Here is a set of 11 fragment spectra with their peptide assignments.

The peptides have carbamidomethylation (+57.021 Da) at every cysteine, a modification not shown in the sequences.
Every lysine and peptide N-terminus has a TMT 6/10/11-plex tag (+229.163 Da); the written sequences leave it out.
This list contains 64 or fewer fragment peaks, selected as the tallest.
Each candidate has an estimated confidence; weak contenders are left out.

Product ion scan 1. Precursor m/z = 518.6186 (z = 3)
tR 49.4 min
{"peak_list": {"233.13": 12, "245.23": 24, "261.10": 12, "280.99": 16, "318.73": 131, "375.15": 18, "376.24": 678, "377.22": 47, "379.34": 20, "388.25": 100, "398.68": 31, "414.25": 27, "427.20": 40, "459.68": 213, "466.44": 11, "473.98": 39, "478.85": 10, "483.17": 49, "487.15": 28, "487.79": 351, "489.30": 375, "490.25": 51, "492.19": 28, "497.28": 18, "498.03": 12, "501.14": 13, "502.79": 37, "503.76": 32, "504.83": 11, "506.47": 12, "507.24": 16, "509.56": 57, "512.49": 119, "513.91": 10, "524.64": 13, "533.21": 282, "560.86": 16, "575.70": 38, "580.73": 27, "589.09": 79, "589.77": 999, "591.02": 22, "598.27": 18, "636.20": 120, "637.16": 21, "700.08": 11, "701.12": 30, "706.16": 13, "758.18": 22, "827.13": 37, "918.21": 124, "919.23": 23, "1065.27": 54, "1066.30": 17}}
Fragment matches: 376.24 [y1 +K] | 489.30 [y2 +I] | 245.23 [y2²⁺] | 636.20 [y3 +F] | 318.73 [y3²⁺] | 398.68 [y4²⁺ +C] | 427.20 [y5²⁺ +G] | 701.12 [b4] | 758.18 [b5 +G] | 918.21 [b6 +C] | 459.68 [b6²⁺] | 1065.27 [b7 +F] | 533.21 [b7²⁺] | 589.77 [b8²⁺ +I] | 580.73 [b8-H2O²⁺] | 512.49 [precursor-H2O³⁺] | 377.22 [y1 13C] | 490.25 [y2 13C] | 637.16 [y3 13C] | 919.23 [b6 13C] | 1066.30 [b7 13C]
Plausible peptides: {"VNEEGCFIK": "99%"}
Modified residues: only the fixed ones
Calculated monoisotopic mass: 1552.8325 Da
Bonds covered: 5 of 8

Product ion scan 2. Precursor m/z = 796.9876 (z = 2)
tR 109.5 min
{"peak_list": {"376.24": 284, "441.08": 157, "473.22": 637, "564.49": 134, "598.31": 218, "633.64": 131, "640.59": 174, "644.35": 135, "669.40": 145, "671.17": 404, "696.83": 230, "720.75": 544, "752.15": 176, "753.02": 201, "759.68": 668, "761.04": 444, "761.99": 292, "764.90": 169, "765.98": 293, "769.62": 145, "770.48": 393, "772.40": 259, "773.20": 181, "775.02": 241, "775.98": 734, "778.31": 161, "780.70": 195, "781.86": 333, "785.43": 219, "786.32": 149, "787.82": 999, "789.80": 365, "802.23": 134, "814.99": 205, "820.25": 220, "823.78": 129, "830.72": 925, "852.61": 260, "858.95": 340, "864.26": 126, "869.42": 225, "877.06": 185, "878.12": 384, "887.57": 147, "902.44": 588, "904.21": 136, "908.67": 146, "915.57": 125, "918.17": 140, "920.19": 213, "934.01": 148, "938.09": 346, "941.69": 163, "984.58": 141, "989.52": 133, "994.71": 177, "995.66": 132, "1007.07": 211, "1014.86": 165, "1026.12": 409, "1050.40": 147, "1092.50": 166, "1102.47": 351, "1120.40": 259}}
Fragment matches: 376.24 [y1 +K] | 473.22 [y2 +P] | 820.25 [y5 +FSL] | 1050.40 [y7 +TE] | 644.35 [b4] | 1120.40 [b8] | 902.44 [b6-H2O] | 989.52 [b7-H2O] | 1102.47 [b8-H2O] | 787.82 [precursor-H2O²⁺]
Plausible peptides: {"LSLTEFSLPK": "99%"}
Modified residues: only the fixed ones
Calculated monoisotopic mass: 1591.9591 Da
Bonds covered: 5 of 9

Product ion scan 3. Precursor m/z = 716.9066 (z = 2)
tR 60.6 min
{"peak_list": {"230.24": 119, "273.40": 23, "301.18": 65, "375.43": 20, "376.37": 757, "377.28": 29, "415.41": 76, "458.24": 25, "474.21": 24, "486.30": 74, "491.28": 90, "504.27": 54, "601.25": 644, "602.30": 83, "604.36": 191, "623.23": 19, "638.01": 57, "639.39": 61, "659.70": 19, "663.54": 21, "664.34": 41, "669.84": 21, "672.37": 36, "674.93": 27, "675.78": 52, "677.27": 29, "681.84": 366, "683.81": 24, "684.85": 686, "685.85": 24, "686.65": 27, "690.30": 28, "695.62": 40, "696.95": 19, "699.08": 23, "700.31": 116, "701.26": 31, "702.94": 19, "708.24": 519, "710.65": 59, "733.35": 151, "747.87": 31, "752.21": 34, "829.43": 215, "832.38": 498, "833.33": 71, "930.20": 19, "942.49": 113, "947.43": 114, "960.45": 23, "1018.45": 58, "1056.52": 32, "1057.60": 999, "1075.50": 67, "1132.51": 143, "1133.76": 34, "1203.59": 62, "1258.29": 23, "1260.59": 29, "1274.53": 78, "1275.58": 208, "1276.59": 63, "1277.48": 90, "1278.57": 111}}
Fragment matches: 376.37 [y1 +K] | 491.28 [y2 +D] | 604.36 [y3 +L] | 733.35 [y4 +E] | 832.38 [y5 +V] | 947.43 [y6 +D] | 1018.45 [y7 +A] | 1132.51 [y8 +N] | 301.18 [b1 +A] | 415.41 [b2 +N] | 486.30 [b3 +A] | 601.25 [b4 +D] | 700.31 [b5 +V] | 829.43 [b6 +E] | 942.49 [b7 +L] | 1057.60 [b8 +D] | 458.24 [a3] | 672.37 [a5] | 708.24 [precursor-H2O²⁺] | 377.28 [y1 13C] | 602.30 [b4 13C] | 701.26 [b5 13C] | 833.33 [y5 13C]
Plausible peptides: {"ANADVELDK": "99%"}
Modified residues: only the fixed ones
Calculated monoisotopic mass: 1431.7975 Da
Bonds covered: 8 of 8

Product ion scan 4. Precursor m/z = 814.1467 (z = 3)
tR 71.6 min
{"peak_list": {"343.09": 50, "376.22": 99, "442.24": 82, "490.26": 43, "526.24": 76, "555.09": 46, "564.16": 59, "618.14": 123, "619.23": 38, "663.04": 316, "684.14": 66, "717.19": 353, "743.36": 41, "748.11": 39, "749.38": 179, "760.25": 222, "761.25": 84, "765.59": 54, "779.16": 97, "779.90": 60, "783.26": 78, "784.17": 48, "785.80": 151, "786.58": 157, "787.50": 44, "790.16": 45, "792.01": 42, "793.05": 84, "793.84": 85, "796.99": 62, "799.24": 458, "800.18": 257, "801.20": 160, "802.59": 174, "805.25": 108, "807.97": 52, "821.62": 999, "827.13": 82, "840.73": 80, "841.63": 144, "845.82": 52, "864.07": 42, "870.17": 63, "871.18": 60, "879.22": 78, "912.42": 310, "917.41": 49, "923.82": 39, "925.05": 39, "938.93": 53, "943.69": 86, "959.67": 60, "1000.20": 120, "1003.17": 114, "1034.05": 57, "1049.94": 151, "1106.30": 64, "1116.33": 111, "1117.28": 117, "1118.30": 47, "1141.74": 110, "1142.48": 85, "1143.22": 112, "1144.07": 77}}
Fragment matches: 376.22 [y1 +K] | 564.16 [y3 +GM] | 760.25 [y5 +PV] | 1116.33 [y8 +PCV] | 785.80 [y10²⁺ +PK] | 821.62 [y11²⁺ +A] | 943.69 [y13²⁺ +ED] | 1000.20 [y14²⁺ +I] | 1049.94 [y15²⁺ +V] | 343.09 [b1 +L] | 442.24 [b2 +V] | 555.09 [b3 +I] | 684.14 [b4 +E] | 799.24 [b5 +D] | 840.73 [b11²⁺] | 938.93 [b13²⁺ +PV] | 663.04 [y4 or b8²⁺] | 761.25 [y5 13C] | 800.18 [b5 13C]
Plausible peptides: {"LVIEDAPKPCVPVGMK": "99%"}
Modified residues: only the fixed ones
Calculated monoisotopic mass: 2439.4202 Da
Bonds covered: 10 of 15

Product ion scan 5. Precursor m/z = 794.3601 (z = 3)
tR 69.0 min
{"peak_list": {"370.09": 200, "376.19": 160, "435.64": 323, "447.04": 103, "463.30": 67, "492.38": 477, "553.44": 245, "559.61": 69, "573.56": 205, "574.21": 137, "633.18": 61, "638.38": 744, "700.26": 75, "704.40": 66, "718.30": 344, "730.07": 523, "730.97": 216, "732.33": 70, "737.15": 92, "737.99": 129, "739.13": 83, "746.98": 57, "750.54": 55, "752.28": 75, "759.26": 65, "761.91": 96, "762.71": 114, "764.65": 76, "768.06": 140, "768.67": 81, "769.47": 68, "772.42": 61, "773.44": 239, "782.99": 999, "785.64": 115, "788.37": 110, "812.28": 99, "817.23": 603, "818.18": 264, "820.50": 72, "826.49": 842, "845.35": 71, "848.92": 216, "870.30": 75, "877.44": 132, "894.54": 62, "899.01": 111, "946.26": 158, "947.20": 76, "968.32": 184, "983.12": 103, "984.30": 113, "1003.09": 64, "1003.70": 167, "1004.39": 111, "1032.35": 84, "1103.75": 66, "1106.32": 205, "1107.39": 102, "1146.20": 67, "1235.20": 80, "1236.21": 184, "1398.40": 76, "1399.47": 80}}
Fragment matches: 376.19 [y4] | 447.04 [y5 +A] | 633.18 [y6 +W] | 730.07 [y7 +P] | 817.23 [y8 +S] | 946.26 [y9 +E] | 1106.32 [y10 +C] | 1235.20 [y11 +E] | 1398.40 [y12 +Y] | 370.09 [b4²⁺] | 870.30 [b5 +M] | 435.64 [b5²⁺] | 492.38 [b6²⁺ +L] | 573.56 [b7²⁺ +Y] | 638.38 [b8²⁺ +E] | 718.30 [b9²⁺ +C] | 782.99 [b10²⁺ +E] | 826.49 [b11²⁺ +S] | 968.32 [b13²⁺ +PW] | 1003.70 [b14²⁺ +A] | 1103.75 [b17²⁺ +GGS] | 553.44 [y10²⁺ or b3] | 983.12 [y16²⁺ or b6] | 788.37 [precursor-H2O³⁺] | 730.97 [y7 13C] | 818.18 [y8 13C] | 947.20 [y9 13C] | 1107.39 [y10 13C] | 1399.47 [y12 13C]
Plausible peptides: {"ADHWMLYECESPWAGGSR": "99%"}
Modified residues: only the fixed ones
Calculated monoisotopic mass: 2380.0568 Da
Bonds covered: 12 of 17

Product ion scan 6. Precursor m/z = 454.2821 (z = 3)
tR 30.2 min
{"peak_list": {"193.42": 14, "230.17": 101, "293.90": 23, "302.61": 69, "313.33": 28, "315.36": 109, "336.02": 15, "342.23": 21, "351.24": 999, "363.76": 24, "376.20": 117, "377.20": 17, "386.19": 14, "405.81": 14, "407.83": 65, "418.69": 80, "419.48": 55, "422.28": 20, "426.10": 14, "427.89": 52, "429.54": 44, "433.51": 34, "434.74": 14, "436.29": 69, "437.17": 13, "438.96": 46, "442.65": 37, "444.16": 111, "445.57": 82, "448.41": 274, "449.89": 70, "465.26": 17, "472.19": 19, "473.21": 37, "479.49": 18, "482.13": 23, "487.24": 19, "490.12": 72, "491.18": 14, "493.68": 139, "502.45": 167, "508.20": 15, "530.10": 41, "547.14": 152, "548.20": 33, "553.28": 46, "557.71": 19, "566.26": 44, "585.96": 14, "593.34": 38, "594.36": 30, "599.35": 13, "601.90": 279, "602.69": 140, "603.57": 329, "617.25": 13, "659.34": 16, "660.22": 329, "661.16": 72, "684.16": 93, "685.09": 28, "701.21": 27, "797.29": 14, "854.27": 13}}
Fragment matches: 376.20 [y1 +K] | 490.12 [y2 +N] | 547.14 [y3 +G] | 660.22 [y4 +L] | 701.21 [b4] | 351.24 [b4²⁺] | 407.83 [b5²⁺ +L] | 436.29 [b6²⁺ +G] | 493.68 [b7²⁺ +N] | 473.21 [y2-NH3] | 482.13 [b2-NH3] | 448.41 [precursor-H2O³⁺] | 377.20 [y1 13C] | 491.18 [y2 13C] | 548.20 [y3 13C] | 661.16 [y4 13C]
Plausible peptides: {"RISDLGNK": "99%"}
Modified residues: only the fixed ones
Calculated monoisotopic mass: 1359.8240 Da
Bonds covered: 4 of 7

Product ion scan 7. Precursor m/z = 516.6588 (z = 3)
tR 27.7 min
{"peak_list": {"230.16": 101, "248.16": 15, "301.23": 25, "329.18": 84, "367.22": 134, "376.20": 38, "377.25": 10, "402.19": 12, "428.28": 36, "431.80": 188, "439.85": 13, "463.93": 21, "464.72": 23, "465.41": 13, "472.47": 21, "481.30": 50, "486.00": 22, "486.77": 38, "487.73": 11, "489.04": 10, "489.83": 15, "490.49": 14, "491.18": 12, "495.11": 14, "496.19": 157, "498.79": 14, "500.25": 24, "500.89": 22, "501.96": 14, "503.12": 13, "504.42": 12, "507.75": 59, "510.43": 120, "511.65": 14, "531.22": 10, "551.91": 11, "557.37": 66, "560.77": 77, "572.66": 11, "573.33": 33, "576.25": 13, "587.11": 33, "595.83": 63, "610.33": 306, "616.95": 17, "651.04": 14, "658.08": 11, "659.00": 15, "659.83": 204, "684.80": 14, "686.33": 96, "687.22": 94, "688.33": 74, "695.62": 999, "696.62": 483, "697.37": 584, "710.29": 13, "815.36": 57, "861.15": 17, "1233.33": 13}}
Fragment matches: 376.20 [y1 +K] | 367.22 [y2²⁺ +K] | 431.80 [y3²⁺ +E] | 496.19 [y4²⁺ +E] | 560.77 [y5²⁺ +E] | 610.33 [y6²⁺ +V] | 329.18 [b1 +V] | 428.28 [b2 +V] | 557.37 [b3 +E] | 686.33 [b4 +E] | 815.36 [b5 +E] | 587.11 [b6²⁺ +K] | 301.23 [a1] | 377.25 [y1 13C]
Plausible peptides: {"VVEEEKK": "99%"}
Modified residues: only the fixed ones
Calculated monoisotopic mass: 1546.9539 Da
Bonds covered: 6 of 6

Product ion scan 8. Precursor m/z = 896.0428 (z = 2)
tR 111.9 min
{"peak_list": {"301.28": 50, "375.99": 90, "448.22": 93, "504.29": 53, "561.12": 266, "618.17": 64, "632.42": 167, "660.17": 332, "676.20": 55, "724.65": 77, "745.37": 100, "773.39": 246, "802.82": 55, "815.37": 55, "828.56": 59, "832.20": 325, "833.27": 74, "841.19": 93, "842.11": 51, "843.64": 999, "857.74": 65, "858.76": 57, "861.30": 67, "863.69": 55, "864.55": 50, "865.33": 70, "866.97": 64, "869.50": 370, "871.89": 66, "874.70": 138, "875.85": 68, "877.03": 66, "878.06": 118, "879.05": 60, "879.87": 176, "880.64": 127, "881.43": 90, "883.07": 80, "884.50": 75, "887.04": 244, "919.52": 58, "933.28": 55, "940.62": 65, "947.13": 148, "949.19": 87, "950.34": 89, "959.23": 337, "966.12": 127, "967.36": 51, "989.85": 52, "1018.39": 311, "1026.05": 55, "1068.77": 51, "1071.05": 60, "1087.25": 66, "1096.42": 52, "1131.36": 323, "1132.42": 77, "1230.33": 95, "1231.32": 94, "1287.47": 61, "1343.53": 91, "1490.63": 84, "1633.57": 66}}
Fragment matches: 375.99 [y1 +K] | 504.29 [y2 +Q] | 745.37 [y4 +LQ] | 832.20 [y5 +S] | 947.13 [y6 +D] | 1018.39 [y7 +A] | 1131.36 [y8 +I] | 1230.33 [y9 +V] | 1343.53 [y10 +L] | 1490.63 [y11 +F] | 448.22 [b2 +AF] | 561.12 [b3 +L] | 660.17 [b4 +V] | 773.39 [b5 +I] | 959.23 [b7 +AD] | 1287.47 [b10 +SLQ] | 815.37 [y5-NH3] | 632.42 [y3 or a4] | 887.04 [precursor-H2O²⁺] | 833.27 [y5 13C] | 1132.42 [y8 13C]
Plausible peptides: {"AFLVIADSLQQK": "99%"}
Modified residues: only the fixed ones
Calculated monoisotopic mass: 1790.0708 Da
Bonds covered: 10 of 11

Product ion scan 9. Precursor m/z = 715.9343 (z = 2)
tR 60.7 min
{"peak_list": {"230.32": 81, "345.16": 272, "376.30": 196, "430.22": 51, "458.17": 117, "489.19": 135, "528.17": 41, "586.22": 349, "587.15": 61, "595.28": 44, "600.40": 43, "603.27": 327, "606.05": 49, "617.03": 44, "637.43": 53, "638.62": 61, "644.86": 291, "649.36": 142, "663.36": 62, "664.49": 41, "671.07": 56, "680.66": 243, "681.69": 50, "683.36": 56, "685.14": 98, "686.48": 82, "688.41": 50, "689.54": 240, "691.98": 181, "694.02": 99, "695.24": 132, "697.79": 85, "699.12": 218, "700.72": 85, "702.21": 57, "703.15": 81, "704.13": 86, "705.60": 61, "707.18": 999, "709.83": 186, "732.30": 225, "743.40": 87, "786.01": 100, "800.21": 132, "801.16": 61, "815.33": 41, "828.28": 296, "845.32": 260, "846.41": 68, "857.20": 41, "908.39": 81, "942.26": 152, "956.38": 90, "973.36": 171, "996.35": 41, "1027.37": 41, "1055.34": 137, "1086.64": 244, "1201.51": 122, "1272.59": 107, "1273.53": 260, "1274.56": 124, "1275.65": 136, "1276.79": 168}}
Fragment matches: 376.30 [y1 +K] | 489.19 [y2 +L] | 603.27 [y3 +N] | 732.30 [y4 +E] | 845.32 [y5 +I] | 973.36 [y6 +Q] | 1086.64 [y7 +L] | 345.16 [b1 +D] | 458.17 [b2 +L] | 586.22 [b3 +Q] | 699.12 [b4 +I] | 828.28 [b5 +E] | 942.26 [b6 +N] | 1055.34 [b7 +L] | 956.38 [y6-NH3] | 430.22 [a2] | 1027.37 [a7] | 707.18 [precursor-H2O²⁺] | 587.15 [b3 13C] | 846.41 [y5 13C]
Plausible peptides: {"DLQIENLK": "99%"}
Modified residues: only the fixed ones
Calculated monoisotopic mass: 1429.8546 Da
Bonds covered: 7 of 7

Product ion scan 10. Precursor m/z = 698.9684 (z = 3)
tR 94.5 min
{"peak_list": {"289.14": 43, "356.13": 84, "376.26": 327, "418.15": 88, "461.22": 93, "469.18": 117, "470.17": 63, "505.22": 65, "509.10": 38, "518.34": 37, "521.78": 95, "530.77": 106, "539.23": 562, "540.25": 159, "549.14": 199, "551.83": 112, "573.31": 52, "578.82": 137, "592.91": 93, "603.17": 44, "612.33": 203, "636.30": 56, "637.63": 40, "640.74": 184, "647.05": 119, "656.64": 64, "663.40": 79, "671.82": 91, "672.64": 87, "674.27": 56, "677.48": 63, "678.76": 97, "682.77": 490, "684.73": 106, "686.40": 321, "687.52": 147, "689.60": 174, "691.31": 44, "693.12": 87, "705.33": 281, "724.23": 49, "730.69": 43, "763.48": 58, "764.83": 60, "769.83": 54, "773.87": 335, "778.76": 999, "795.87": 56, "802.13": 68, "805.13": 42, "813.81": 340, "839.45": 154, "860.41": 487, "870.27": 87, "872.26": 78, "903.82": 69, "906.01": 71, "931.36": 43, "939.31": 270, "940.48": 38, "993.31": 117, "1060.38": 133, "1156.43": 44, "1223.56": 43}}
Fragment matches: 418.15 [y3 +ENR] | 549.14 [y4 +M] | 993.31 [y8] | 1156.43 [y9 +Y] | 578.82 [y9²⁺] | 939.31 [b6] | 551.83 [b7²⁺ +Y] | 724.23 [b10²⁺ +DDD] | 773.87 [b11²⁺ +V] | 839.45 [b12²⁺ +M] | 903.82 [b13²⁺ +E] | 764.83 [b11-H2O²⁺] | 693.12 [precursor-H2O³⁺] | 940.48 [b6 13C]
Plausible peptides: {"SYWDSAYDDDVMENR": "90%"}
Modified residues: only the fixed ones
Calculated monoisotopic mass: 2093.8839 Da
Bonds covered: 6 of 14

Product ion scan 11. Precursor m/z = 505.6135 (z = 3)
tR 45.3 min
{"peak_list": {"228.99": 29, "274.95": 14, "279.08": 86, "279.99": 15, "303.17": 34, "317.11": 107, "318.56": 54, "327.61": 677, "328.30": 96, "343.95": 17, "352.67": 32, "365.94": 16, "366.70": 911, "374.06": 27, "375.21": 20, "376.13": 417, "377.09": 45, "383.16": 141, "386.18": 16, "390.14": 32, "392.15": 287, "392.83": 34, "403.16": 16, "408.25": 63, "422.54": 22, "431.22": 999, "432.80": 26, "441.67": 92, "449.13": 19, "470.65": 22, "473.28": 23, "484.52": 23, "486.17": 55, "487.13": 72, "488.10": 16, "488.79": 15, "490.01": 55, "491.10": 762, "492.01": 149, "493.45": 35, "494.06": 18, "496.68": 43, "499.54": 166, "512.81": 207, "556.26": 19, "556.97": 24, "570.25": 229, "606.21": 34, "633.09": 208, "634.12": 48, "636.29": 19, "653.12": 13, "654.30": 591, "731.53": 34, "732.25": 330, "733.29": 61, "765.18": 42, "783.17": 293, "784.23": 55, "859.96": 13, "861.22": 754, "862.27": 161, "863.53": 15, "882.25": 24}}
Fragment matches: 376.13 [y1 +K] | 491.10 [y2 +D] | 654.30 [y3 +Y] | 327.61 [y3²⁺] | 783.17 [y4 +E] | 392.15 [y4²⁺] | 882.25 [y5 +V] | 441.67 [y5²⁺] | 486.17 [b2 +QQ] | 633.09 [b3 +F] | 317.11 [b3²⁺] | 732.25 [b4 +V] | 366.70 [b4²⁺] | 861.22 [b5 +E] | 431.22 [b5²⁺] | 512.81 [b6²⁺ +Y] | 383.16 [y4-H2O²⁺] | 570.25 [b7²⁺ or y7-H2O²⁺] | 499.54 [precursor-H2O³⁺] | 377.09 [y1 13C] | 492.01 [y2 13C] | 634.12 [b3 13C] | 733.29 [b4 13C] | 784.23 [y4 13C] | 862.27 [b5 13C]
Plausible peptides: {"QQFVEYDK": "99%"}
Modified residues: only the fixed ones
Calculated monoisotopic mass: 1513.8182 Da
Bonds covered: 6 of 7

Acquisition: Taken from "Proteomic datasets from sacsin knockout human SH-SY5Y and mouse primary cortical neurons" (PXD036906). The sample under study is from Mus musculus. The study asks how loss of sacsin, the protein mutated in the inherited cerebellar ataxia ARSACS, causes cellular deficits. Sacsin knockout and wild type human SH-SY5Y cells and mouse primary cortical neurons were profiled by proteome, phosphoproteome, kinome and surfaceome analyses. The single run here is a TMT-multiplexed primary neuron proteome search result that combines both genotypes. The digesting enzyme was trypsin. Frag. method: CID. Low-resolution MS/MS; allow 0.5 m/z on fragment masses.